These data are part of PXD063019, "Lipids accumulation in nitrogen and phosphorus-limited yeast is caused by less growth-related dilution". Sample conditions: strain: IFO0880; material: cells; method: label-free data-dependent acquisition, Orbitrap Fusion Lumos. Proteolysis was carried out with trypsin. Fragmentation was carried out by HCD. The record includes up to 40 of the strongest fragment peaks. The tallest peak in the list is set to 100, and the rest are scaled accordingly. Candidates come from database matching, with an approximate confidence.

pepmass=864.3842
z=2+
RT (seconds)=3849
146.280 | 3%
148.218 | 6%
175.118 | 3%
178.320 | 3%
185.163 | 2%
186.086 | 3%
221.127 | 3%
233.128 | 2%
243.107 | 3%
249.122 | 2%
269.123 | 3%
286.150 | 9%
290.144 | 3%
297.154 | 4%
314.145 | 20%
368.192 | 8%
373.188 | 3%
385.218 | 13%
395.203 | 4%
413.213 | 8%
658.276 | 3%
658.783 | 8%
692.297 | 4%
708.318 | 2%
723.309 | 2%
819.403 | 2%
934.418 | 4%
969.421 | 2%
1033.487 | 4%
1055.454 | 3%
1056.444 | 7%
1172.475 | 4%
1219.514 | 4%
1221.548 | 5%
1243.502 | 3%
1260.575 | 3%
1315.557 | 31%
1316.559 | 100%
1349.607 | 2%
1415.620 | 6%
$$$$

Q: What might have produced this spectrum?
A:
* GAGGAVPYSFEWSEDR 99%

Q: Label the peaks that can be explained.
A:
175.118  y1
186.086  b3
243.107  b4
286.150  a5
290.144  y2
314.145  b5
385.218  a6
395.203  b6-H2O
413.213  b6
658.276  y10^2
692.297  y5
1315.557  y10